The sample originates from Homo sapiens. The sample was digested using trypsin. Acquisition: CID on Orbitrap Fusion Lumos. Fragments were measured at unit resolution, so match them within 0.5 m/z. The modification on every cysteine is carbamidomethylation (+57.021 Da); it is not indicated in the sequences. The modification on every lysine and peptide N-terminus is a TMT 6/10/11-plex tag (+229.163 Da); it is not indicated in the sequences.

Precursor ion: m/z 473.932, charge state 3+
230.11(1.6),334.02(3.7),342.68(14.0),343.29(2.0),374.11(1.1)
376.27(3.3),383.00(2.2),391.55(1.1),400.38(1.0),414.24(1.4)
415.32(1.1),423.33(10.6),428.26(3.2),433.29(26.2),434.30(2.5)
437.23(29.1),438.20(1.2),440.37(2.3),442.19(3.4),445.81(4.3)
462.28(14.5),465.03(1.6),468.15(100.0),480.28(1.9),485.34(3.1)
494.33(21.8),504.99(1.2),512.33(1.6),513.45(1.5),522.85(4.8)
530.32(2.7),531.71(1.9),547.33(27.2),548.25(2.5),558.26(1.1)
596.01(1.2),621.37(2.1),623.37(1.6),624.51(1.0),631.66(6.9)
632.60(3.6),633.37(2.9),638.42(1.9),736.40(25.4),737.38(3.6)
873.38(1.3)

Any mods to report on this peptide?
Nope.

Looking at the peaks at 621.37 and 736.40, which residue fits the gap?
The gap amounts to 115.03; the matching residue is aspartate (D) at residue mass 115.03.

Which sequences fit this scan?
LMFDHNGK 99%

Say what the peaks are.
376.27 -> y1, 433.29 -> y2, 547.33 -> y3, 342.68 -> y4++, 343.29 -> b1, 621.37 -> b3, 736.40 -> b4, 437.23 -> b5++, 494.33 -> b6++, 522.85 -> b7++, 428.26 -> b5-H2O++, 485.34 -> b6-H2O++, 468.15 -> prec-H2O+++, 434.30 -> y2 iso1, 548.25 -> y3 iso1, 737.38 -> b4 iso1

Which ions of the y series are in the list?
y1, y2, y3 and y4.